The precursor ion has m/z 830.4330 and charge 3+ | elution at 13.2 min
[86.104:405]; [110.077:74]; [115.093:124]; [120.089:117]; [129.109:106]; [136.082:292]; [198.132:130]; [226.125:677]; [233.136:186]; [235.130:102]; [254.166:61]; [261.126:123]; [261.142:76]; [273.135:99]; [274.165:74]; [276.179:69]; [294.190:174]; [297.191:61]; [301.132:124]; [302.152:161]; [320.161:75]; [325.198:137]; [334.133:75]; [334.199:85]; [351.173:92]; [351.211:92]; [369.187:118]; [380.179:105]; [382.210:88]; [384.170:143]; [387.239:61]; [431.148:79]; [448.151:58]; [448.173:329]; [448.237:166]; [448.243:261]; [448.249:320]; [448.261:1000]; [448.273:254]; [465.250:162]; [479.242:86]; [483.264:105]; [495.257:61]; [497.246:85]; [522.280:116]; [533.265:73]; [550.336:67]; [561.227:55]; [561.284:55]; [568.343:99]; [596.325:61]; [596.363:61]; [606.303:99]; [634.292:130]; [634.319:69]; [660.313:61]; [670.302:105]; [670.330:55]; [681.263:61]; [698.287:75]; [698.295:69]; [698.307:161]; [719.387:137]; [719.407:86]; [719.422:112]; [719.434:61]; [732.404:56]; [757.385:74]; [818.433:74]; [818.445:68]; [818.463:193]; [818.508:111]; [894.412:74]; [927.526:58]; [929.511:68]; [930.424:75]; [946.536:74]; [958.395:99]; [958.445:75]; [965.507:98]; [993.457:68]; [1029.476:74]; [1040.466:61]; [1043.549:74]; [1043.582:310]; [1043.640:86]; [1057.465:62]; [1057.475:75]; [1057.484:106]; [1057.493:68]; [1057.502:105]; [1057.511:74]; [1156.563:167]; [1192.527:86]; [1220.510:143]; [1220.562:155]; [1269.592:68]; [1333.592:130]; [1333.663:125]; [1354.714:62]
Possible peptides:
- NWM(+15.99)IHPYVYLIPQVGTLPGFK, probability 99%
Mods: oxidation on M3
Molecular formula: C121H177N27O28S
Theoretical neutral mass: 2488.2977 Da
Precursor error: -8.2 ppm
Intensity explained: 37%
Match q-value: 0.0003
Residues the ladder does not order: N1-W2, P6-Y7, G15-L17, F20-K21
Identified fragments: y2 (294.190), y3 (351.211), y4 (448.261), y7 (719.407), y8 (818.463), y9 (946.536), y10 (1043.582), y10++ (522.280), b2 (301.132), b3 (448.173), b4 (561.227), b5 (698.307), b7 (958.445), b8 (1057.493), b9 (1220.562), b10 (1333.663), y9-NH3 (929.511), y9-NH3++ (465.250), b3-CH4SO (384.170), b3-NH3 (431.148), b4-CH4SO (497.246), b5-CH4SO (634.319), b5-NH3 (681.263), b8-NH3 (1040.466), b9-CH4SO (1156.563), a2 (273.135), a7 (930.424), int. PGF (302.152), int. PQVG (382.210), int. PQVGT (483.264)

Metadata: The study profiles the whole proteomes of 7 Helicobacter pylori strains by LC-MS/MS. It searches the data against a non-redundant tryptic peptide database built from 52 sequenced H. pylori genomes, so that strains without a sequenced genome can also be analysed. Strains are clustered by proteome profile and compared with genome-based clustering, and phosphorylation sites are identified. Recorded for this sample: organism: Helicobacter pylori. The enzyme used for digestion was trypsin.